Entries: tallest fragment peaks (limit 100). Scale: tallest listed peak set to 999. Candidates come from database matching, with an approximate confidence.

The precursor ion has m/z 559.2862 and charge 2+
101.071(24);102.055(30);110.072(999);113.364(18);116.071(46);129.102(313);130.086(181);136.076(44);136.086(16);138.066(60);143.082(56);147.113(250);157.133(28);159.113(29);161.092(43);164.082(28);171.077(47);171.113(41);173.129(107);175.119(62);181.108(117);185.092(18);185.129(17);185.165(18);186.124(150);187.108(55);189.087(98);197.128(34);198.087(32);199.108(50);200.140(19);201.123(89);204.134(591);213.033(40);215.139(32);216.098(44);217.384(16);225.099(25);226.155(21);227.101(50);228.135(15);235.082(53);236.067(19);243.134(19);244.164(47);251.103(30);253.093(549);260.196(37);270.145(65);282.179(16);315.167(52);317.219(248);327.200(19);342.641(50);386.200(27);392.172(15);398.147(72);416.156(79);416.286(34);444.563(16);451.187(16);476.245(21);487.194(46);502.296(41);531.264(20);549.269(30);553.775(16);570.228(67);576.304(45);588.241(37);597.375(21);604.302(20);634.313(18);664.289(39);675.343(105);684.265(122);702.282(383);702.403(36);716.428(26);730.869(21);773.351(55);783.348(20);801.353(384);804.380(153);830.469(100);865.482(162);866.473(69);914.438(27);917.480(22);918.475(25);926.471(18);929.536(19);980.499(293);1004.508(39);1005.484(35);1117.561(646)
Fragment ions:
* 110.07 = immonium H
* 129.10 = y1-H2O
* 130.09 = y1-NH3
* 136.08 = immonium Y
* 147.11 = y1
* 171.11 = internal-LG
* 186.12 = y2-H2O
* 187.11 = y2-NH3
* 198.09 = internal-TN-H2O
* 204.13 = y2
* 216.10 = internal-TN
* 225.10 = a2
* 235.08 = b2-H2O
* 253.09 = b2
* 315.17 = internal-TNV
* 317.22 = y3
* 342.64 = b6-H2O(2+)
* 386.20 = internal-ATNV
* 392.17 = b7-H2O(2+)
* 398.15 = b3-H2O
* 416.16 = b3
* 416.29 = y4
* 487.19 = b4
* 570.23 = b5-H2O
* 588.24 = b5
* 684.27 = b6-H2O
* 702.28 = b6
* 783.35 = b7-H2O
* 801.35 = b7
* 865.48 = y8
* 914.44 = b8
* 980.50 = y9
* 1117.56 = p
ID: HDYATNVLGK
Confidence: confident, 99%
PTMs: none
Formula: C49H76N14O16
Calculated monoisotopic mass: 1116.5564 Da
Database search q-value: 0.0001
Order not fixed by the main ion series: none

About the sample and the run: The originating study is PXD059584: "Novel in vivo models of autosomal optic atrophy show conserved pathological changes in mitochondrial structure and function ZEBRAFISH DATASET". The sample analysed here came from Danio rerio. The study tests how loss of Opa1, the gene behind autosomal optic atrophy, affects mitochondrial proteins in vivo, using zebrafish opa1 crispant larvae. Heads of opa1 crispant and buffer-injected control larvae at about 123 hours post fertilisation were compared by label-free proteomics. Experimental condition: material: larval heads. Protease for the digest: trypsin. Instrument for these spectra: Q Exactive. Note that fragments of known charge are reported as if singly charged.